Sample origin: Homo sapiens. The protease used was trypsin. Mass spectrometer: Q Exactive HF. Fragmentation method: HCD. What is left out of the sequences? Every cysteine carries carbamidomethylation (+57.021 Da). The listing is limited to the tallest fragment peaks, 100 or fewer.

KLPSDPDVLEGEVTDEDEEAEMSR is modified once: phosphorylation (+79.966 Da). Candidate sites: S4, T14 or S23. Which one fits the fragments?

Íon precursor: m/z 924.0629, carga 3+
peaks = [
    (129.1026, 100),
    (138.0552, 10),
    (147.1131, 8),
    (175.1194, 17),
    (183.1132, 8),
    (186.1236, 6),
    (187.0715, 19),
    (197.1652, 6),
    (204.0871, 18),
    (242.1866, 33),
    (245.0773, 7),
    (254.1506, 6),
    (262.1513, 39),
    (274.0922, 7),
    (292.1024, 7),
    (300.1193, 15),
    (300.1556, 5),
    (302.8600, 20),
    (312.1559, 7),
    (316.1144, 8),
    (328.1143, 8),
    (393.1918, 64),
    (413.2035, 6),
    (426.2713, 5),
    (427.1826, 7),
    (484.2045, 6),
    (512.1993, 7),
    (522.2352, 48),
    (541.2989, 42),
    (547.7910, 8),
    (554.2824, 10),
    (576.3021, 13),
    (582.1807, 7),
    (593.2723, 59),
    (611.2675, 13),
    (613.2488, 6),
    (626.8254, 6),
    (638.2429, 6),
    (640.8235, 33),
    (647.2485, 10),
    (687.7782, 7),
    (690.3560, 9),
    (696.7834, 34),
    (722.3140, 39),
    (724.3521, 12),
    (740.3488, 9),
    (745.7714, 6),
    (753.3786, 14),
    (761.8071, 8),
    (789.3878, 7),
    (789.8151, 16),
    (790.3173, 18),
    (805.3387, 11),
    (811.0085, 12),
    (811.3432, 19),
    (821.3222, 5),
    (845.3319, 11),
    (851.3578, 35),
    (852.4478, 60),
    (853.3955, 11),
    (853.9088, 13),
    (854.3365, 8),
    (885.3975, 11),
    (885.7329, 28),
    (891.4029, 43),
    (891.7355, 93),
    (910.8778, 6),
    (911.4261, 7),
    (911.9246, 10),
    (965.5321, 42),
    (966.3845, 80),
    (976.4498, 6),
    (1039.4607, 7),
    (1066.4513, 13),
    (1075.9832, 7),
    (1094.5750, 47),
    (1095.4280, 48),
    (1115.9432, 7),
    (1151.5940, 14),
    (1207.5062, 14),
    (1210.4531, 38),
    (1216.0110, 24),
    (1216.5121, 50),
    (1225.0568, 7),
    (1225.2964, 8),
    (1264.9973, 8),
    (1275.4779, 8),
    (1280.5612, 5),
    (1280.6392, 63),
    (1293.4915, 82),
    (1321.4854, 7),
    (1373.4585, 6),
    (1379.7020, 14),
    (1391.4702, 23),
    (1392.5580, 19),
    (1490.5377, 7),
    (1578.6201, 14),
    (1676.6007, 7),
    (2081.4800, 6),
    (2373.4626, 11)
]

site: T14 | peptide: KLPSDPDVLEGEVT[Phospho]DEDEEAEMSR. Ion(s) y3 at 393.1918, y5 at 593.2723 and y8 at 966.3845: match for T14, no match for S23. The site that agrees with b8 at 852.4478, b10 at 1094.5750 and b12 at 1280.6392 is T14 and not S4.

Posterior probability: 99%
Peak assignments:
175.1194,y1
187.0715,int(EG)
242.1866,b2
245.0773,int(DE)
262.1513,y2
300.1193,int(PSD)
300.1556,int(LEG)
312.1559,int(PDV)
316.1144,int(EGE)
328.1143,int(DPD)
393.1918,y3
413.2035,int(LPSD)
426.2713,b4
427.1826,int(DPDV)
512.1993,int(PSDPD)
522.2352,y4
541.2989,b5
547.7910,b10^2
554.2824,int(PDVLE)
576.3021,b11^2
593.2723,y5
611.2675,int(PSDPDV)
640.8235,b12^2
647.2485,y11-H3PO4^2
690.3560,b13^2
696.7834,y12-H3PO4^2
722.3140,y6
745.7714,y12^2
753.3786,b7
789.3878,b15-H3PO4^2
789.8151,y14-H3PO4^2
790.3173,y14-H3PO4^2 M+1
851.3578,y7
852.4478,b8
853.9088,b16-H3PO4^2
854.3365,y15-H3PO4^2
891.4029,p-H3PO4^3
891.7355,p-H3PO4^3 M+1
910.8778,y16-H3PO4^2
911.4261,b17-H3PO4^2
911.9246,b17-H3PO4^2 M+1
965.5321,b9
966.3845,y8
1066.4513,y19-H3PO4^2
1075.9832,b20-H3PO4^2
1094.5750,b10
1095.4280,y9
1151.5940,b11
1210.4531,y10
1216.0110,y22-H3PO4^2
1216.5121,y22-H3PO4^2 M+1
1264.9973,y22^2
1280.6392,b12
1293.4915,y11-H3PO4
1373.4585,y11-H2O
1379.7020,b13
1391.4702,y11
1392.5580,y12-H3PO4
1490.5377,y12
1578.6201,y14-H3PO4
1676.6007,y14